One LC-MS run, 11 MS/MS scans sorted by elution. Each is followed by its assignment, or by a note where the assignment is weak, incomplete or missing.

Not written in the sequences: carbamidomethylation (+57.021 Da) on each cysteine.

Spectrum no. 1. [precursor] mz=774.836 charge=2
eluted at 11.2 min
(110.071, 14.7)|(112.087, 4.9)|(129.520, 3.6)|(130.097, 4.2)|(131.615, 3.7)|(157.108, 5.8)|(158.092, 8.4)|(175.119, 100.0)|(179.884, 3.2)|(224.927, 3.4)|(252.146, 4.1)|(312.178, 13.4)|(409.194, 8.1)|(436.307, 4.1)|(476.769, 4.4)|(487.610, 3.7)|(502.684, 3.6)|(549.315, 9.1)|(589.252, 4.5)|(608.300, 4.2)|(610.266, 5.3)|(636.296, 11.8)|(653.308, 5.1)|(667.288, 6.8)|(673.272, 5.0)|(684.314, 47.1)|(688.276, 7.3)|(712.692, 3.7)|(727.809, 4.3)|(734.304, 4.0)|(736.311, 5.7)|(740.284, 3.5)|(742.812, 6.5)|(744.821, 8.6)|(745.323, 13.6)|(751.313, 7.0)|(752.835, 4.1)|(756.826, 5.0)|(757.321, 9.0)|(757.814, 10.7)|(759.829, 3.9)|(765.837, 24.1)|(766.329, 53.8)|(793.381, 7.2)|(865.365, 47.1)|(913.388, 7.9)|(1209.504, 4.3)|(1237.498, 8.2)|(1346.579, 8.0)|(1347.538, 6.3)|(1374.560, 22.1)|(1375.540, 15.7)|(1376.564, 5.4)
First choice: no reliable match

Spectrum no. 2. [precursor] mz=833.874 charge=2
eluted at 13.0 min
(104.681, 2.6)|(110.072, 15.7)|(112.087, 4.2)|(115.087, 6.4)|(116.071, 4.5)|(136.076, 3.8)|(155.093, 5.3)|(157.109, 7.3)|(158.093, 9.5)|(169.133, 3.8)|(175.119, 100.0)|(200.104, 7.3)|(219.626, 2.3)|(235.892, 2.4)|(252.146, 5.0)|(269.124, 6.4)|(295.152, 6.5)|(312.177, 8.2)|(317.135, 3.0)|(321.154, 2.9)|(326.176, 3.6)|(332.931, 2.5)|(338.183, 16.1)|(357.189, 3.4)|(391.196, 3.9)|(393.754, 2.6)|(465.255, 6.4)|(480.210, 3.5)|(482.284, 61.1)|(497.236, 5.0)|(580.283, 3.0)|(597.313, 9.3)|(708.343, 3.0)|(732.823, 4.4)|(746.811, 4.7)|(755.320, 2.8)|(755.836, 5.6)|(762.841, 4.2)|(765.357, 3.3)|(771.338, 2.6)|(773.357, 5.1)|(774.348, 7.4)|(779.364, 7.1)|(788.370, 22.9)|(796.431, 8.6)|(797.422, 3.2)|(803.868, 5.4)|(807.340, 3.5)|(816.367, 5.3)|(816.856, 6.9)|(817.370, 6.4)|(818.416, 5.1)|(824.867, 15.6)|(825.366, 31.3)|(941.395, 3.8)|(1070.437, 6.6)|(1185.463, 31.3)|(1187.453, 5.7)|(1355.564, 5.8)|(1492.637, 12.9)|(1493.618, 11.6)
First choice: AAGLSACCKEDAVHR with a sodium ion in place of a proton (+21.982 Da); the site is not settled
Reliability: 40%
Also possible: none
Fragment ions: 110.072: Imm-H | 112.087: Imm-R-NH3 | 115.087: a2 | 157.109: y1-H2O | 158.093: y1-NH3 | 175.119: y1 | 200.104: b3 | 295.152: y2-NH3 | 312.177: y2 | 465.255: y4-NH3 | 482.284: y4 | 580.283: y5-NH3 | 597.313: y5 | 746.811: b14 2+ | 762.841: y13 2+ | 824.867: precursor-H2O 2+ | 825.366: precursor-NH3 2+ | 1070.437: b10 | 1185.463: b11 | 1355.564: b13 | 1492.637: b14

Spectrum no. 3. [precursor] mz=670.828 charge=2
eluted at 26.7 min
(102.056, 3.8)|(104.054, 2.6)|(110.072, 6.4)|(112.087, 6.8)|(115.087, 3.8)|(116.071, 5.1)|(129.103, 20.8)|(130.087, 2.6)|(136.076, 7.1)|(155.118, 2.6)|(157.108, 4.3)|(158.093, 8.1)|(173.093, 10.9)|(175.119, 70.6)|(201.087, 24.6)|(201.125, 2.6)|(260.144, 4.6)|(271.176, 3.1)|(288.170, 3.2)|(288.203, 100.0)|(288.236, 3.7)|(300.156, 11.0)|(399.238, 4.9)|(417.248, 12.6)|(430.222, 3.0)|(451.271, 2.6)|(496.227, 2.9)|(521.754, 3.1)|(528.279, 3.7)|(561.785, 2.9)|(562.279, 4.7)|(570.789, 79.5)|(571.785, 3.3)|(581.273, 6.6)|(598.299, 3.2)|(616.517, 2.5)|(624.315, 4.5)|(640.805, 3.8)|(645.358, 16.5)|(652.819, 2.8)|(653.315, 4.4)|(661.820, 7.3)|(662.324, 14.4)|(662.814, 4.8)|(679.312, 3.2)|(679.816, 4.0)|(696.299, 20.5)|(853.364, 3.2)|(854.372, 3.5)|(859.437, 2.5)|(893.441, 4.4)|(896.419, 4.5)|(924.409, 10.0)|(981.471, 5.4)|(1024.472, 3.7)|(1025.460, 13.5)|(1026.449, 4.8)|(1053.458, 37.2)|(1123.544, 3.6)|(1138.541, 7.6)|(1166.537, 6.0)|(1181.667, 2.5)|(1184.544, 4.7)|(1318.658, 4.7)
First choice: AEVMKDVEELR + a sodium ion in place of a proton (+21.982 Da) (site open)
Reliability: 90%
Also possible: none
Fragment ions: 102.056: Imm-E | 104.054: Imm-M | 112.087: Imm-R-NH3 | 157.108: y1-H2O | 158.093: y1-NH3 | 173.093: a2 | 175.119: y1 | 201.087: b2 | 260.144: internal MK | 271.176: y2-NH3 | 288.203: y2 | 300.156: b3 | 399.238: y3-H2O | 417.248: y3 | 528.279: y4-H2O | 561.785: y9-H2O 2+ | 562.279: y9-NH3 2+ | 570.789: y9 2+ | 645.358: y5 | 661.820: precursor-H2O 2+ | 696.299: b6 | 893.441: y7-NH3 | 896.419: a8 | 924.409: b8 | 1024.472: y8-NH3 | 1025.460: a9 | 1053.458: b9 | 1123.544: y9-NH3 | 1138.541: a10 | 1166.537: b10

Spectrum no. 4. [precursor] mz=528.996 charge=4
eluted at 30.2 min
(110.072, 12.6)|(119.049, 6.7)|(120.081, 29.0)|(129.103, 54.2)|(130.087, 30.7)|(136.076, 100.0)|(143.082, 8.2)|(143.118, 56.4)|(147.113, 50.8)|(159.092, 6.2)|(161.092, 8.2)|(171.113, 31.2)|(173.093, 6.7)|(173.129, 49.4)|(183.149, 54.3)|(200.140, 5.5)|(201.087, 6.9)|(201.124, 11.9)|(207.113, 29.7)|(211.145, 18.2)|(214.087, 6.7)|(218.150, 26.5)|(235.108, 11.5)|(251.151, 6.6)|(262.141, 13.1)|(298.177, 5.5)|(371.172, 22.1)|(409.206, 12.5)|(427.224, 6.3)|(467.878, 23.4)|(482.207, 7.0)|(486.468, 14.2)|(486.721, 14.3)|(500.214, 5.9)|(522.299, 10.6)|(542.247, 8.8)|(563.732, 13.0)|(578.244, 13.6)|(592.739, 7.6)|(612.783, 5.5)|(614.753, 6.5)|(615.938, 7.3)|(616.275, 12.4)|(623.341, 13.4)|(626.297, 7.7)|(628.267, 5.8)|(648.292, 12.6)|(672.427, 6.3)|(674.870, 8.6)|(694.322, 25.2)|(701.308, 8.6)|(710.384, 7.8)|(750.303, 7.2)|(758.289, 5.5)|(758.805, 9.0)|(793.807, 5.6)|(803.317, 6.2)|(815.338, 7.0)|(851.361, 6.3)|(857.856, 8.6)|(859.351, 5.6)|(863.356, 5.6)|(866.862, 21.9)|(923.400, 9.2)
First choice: none found

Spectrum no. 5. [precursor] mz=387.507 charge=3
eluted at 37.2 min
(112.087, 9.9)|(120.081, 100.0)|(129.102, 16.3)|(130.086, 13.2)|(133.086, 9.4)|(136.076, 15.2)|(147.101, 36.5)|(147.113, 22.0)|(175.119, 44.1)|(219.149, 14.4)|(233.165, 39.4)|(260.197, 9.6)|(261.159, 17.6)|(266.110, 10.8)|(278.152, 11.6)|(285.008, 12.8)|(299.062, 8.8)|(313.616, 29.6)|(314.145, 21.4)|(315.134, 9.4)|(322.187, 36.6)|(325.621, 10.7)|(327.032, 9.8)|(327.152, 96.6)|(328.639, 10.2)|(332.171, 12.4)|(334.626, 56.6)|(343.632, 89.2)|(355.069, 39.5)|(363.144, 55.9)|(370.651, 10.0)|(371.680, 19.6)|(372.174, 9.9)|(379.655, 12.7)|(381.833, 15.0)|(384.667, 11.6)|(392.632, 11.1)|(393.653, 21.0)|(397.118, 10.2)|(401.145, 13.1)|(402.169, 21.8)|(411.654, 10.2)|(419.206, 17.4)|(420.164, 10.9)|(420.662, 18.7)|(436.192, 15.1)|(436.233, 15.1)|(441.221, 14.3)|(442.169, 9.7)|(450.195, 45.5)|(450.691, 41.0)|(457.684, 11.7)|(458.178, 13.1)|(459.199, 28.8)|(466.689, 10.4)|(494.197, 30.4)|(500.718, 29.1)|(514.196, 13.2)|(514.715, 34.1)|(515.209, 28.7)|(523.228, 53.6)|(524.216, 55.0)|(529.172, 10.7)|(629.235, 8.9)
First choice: LFVDPDNFR, carrying a potassium ion in place of a proton (+37.956 Da) at an undetermined site
Reliability: 90%
Also possible: none
Fragment ions: 112.087: Imm-R-NH3 | 120.081: Imm-F | 175.119: y1 | 233.165: a2 | 261.159: b2 | 322.187: y2 | 334.626: y5-H2O 2+ | 343.632: y5 2+ | 381.833: precursor-NH3 3+ | 392.632: y6-NH3 2+ | 401.145: y6 2+ | 419.206: y3-NH3 | 436.233: y3 | 442.169: y7-NH3 2+ | 450.691: y7 2+ | 515.209: y8-H2O 2+ | 524.216: y8 2+

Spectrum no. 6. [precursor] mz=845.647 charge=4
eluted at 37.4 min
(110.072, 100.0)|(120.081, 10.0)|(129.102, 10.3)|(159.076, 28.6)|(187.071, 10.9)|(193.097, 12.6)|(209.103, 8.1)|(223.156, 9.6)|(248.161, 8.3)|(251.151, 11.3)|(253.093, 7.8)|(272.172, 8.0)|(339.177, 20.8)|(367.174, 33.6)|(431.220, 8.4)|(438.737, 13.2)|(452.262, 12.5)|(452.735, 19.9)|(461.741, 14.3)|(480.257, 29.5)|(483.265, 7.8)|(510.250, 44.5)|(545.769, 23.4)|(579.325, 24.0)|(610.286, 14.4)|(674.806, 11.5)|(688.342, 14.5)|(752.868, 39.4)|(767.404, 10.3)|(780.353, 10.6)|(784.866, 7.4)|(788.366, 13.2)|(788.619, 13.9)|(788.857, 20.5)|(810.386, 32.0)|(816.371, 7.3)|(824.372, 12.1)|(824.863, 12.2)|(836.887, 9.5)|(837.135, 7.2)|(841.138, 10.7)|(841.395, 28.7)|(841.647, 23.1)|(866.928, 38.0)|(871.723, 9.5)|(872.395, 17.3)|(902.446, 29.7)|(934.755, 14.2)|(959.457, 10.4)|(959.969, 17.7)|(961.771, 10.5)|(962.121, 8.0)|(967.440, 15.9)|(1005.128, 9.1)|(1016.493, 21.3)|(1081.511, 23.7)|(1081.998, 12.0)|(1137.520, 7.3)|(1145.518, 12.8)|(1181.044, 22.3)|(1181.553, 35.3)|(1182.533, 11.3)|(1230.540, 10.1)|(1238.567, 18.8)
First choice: TGAHLVSTHN(+0.98)AEENNALDEFTQWSSRPNPR
Reliability: 98%
Also possible: none
Fragment ions: 110.072: Imm-H | 120.081: Imm-F | 159.076: b2 | 187.071: internal N(+0.98)A | 209.103: internal AH | 223.156: internal HL-CO | 251.151: internal HL | 253.093: internal HN(+0.98) | 272.172: y2 | 339.177: a4 | 367.174: b4 | 452.262: a5 | 452.735: b9 2+ | 480.257: b5 | 483.265: y4 | 510.250: b10 2+ | 545.769: b11 2+ | 579.325: b6 | 610.286: b12 2+ | 674.806: b13 2+ | 688.342: y11 2+ | 752.868: y12 2+ | 767.404: b8 | 780.353: b15-NH3 2+ | 788.366: y27 4+ | 788.619: y27 4+ M+1 | 788.857: b15 2+ | 810.386: y13 2+ | 824.372: b16 2+ | 841.138: precursor-H2O 4+ | 841.395: precursor-NH3 4+ | 841.647: precursor-NH3 4+ M+1 | 866.928: y14 2+ | 871.723: y22 3+ | 872.395: b17-NH3 2+ | 902.446: y15 2+ | 959.457: y16 2+ | 967.440: y25 3+ | 1005.128: y26 3+ | 1016.493: y17 2+ | 1145.518: y19 2+ | 1181.044: y20 2+ | 1181.553: y20 2+ M+1 | 1182.533: b22-NH3 2+ | 1238.567: y21 2+

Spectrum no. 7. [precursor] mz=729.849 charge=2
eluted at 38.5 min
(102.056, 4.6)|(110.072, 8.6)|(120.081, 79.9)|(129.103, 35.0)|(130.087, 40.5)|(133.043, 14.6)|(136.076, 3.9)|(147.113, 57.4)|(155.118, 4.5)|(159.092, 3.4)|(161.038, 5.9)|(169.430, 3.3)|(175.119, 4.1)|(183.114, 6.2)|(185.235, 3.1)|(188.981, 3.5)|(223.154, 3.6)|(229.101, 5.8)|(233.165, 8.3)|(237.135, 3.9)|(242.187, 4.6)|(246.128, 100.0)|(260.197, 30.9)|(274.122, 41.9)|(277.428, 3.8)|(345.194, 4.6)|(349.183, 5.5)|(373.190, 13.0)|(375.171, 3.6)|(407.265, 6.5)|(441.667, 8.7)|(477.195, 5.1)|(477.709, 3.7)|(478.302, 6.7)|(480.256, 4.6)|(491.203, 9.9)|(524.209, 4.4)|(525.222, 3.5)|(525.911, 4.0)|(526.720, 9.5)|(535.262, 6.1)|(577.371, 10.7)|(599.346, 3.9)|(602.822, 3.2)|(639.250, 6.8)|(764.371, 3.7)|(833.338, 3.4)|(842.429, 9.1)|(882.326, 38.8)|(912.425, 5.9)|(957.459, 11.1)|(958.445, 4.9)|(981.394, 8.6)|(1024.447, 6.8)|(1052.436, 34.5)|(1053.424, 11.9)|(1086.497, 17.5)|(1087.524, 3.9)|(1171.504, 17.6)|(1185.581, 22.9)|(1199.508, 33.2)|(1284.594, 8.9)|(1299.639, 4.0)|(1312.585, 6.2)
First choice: CLVEDAGDVAFIK and a sodium ion in place of a proton (+21.982 Da), position not fixed by the fragments
Reliability: 90%
Also possible: none
Fragment ions: 120.081: Imm-F | 129.103: y1-H2O | 130.087: y1-NH3 | 133.043: a1 | 147.113: y1 | 242.187: y2-H2O | 246.128: a2 | 260.197: y2 | 274.122: b2 | 345.194: a3 | 373.190: b3 | 407.265: y3 | 478.302: y4 | 524.209: b4 | 577.371: y5 | 639.250: b5 | 882.326: b8 | 981.394: b9 | 1052.436: b10 | 1086.497: y10 | 1171.504: a11 | 1185.581: y11 | 1199.508: b11 | 1284.594: a12 | 1312.585: b12

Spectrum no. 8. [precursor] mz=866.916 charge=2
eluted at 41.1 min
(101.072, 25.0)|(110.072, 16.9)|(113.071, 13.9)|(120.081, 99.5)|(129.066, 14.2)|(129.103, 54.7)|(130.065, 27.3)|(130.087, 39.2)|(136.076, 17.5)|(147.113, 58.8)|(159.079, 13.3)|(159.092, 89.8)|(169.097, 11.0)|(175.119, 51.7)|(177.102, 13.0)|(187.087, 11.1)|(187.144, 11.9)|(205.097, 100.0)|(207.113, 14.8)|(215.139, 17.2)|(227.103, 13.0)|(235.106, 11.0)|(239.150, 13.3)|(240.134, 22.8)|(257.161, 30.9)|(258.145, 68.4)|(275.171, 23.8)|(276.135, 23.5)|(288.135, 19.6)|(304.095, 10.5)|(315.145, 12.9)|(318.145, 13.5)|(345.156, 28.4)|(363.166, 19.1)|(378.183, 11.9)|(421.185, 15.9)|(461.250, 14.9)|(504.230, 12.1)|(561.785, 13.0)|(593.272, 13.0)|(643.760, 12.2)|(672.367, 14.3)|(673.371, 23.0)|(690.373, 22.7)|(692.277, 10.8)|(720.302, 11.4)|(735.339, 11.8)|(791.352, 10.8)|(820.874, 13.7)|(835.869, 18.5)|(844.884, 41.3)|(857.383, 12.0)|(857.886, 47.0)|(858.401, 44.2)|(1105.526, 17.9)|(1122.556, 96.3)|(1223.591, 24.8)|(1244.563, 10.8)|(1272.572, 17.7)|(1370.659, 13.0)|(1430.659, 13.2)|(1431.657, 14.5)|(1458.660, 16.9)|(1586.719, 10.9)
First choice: FGASFTPEIQATWQK, carrying a sodium ion in place of a proton (+21.982 Da) at an undetermined site
Reliability: 90%
Also possible: none
Fragment ions: 101.072: Imm-Q | 120.081: Imm-F | 129.066: internal GA | 129.103: y1-H2O | 130.087: y1-NH3 | 147.113: y1 | 159.092: Imm-W | 177.102: a2 | 187.087: b2-H2O | 205.097: b2 | 207.113: internal SF-CO | 235.106: internal SF | 257.161: y2-H2O | 258.145: y2-NH3 | 275.171: y2 | 276.135: b3 | 288.135: internal TW | 315.145: internal WQ | 345.156: b4-H2O | 363.166: b4 | 461.250: y3 | 561.785: y9 2+ | 593.272: b6-H2O | 858.401: precursor-NH3 2+ | 1105.526: y9-NH3 | 1122.556: y9 | 1223.591: y10 | 1272.572: b12 | 1370.659: y11 | 1458.660: b13 | 1586.719: b14

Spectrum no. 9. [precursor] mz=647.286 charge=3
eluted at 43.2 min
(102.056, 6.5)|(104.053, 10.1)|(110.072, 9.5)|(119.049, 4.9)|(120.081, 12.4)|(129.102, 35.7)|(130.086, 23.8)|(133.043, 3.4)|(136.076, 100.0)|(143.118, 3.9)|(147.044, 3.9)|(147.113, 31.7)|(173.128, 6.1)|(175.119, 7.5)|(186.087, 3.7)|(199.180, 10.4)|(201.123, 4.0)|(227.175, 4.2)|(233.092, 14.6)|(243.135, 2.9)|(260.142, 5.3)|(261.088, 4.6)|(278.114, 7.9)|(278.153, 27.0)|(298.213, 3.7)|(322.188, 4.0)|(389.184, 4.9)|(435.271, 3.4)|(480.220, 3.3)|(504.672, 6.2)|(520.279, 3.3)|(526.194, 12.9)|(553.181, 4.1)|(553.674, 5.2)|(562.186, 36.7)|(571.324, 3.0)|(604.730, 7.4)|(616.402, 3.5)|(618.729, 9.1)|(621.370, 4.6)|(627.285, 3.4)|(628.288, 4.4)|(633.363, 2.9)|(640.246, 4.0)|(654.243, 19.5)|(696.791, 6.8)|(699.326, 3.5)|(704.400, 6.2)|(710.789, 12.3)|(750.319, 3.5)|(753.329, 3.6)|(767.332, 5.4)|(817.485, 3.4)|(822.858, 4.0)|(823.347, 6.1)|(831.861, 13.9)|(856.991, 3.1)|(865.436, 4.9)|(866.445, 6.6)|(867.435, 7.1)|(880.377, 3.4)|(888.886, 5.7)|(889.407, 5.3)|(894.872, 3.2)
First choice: YNANTYENDIALIEMK with a calcium ion in place of two protons (+37.947 Da); the site is not settled
Reliability: 90%
Also possible: none
Fragment ions: 102.056: Imm-E | 104.053: Imm-M | 129.102: y1-H2O | 130.086: y1-NH3 | 136.076: Imm-Y | 147.113: y1 | 186.087: internal NA | 199.180: internal LI-CO | 227.175: internal LI | 243.135: internal IE | 260.142: y2-H2O | 261.088: b2-NH3 | 278.114: b2 | 278.153: y2 | 298.213: internal IAL | 389.184: y3-H2O | 520.279: y4 | 633.363: y5 | 704.400: y6 | 817.485: y7 | 822.858: y14-H2O 2+ | 823.347: y14-NH3 2+ | 831.861: y14 2+ | 880.377: y15-NH3 2+ | 888.886: y15 2+

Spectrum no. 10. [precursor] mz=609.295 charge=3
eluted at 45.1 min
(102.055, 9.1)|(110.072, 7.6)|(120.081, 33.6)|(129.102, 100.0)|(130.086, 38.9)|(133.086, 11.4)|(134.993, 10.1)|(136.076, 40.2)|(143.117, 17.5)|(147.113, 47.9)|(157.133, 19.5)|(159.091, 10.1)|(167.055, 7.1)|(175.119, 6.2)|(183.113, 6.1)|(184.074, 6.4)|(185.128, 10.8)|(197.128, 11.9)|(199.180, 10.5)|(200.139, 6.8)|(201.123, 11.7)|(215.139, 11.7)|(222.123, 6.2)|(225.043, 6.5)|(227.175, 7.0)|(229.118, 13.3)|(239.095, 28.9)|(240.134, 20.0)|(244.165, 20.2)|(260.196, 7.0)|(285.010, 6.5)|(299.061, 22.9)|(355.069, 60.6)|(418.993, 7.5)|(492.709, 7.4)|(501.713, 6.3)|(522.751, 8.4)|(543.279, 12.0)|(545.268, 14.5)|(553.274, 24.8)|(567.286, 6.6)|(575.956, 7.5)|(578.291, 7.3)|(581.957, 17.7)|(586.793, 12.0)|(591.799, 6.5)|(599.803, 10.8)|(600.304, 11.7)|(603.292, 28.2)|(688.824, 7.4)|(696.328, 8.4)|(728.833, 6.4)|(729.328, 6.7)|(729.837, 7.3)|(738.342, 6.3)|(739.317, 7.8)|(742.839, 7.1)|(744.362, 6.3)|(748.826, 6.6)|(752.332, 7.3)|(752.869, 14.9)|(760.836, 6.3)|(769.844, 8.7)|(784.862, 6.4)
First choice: unknown

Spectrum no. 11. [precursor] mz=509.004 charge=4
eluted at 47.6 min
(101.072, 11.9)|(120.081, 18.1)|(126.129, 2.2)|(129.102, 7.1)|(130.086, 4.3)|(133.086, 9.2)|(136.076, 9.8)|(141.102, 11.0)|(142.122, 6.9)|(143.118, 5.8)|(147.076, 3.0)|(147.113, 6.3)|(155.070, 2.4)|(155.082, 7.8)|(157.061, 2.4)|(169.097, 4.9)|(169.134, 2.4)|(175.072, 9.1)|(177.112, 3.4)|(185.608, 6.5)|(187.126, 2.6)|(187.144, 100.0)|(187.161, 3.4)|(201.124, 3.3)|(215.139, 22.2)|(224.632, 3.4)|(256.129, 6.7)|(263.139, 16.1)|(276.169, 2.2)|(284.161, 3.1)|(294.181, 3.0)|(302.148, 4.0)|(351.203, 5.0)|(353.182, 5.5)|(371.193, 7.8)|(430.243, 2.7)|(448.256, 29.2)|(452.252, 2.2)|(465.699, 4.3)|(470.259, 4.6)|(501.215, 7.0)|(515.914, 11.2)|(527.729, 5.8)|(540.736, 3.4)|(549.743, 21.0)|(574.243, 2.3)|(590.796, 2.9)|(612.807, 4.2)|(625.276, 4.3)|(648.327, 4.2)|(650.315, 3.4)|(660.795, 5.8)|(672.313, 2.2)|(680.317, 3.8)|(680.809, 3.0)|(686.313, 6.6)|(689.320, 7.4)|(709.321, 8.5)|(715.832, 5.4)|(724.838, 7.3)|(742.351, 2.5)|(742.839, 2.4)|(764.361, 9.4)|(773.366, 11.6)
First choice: TISSVPAGSSLTLAFDPGFK and a potassium ion in place of a proton (+37.956 Da), position not fixed by the fragments
Reliability: 40%
Also possible: none
Fragment ions: 120.081: Imm-F | 129.102: y1-H2O | 130.086: y1-NH3 | 141.102: internal PA-CO | 147.076: internal SS-CO | 147.113: y1 | 155.082: internal PG | 157.061: internal SS-H2O | 169.097: internal PA | 175.072: internal SS | 187.144: a2 | 201.124: internal IS | 215.139: b2 | 224.632: y4 2+ | 276.169: y2-H2O | 284.161: b3-H2O | 294.181: y2 | 302.148: internal PGF | 351.203: y3 | 371.193: b4-H2O | 430.243: y4-H2O | 448.256: y4 | 470.259: b5-H2O | 680.317: y13-H2O 2+ | 680.809: y13-NH3 2+ | 689.320: y13 2+ | 764.361: y15-H2O 2+ | 773.366: y15 2+

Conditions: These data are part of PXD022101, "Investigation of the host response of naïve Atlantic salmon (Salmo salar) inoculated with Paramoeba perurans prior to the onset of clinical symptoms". The sample originates from Salmo salar. Sample conditions: material: blood serum. enzyme=trypsin. For these measurements the instrument was Q Exactive and fragmentation was done by HCD.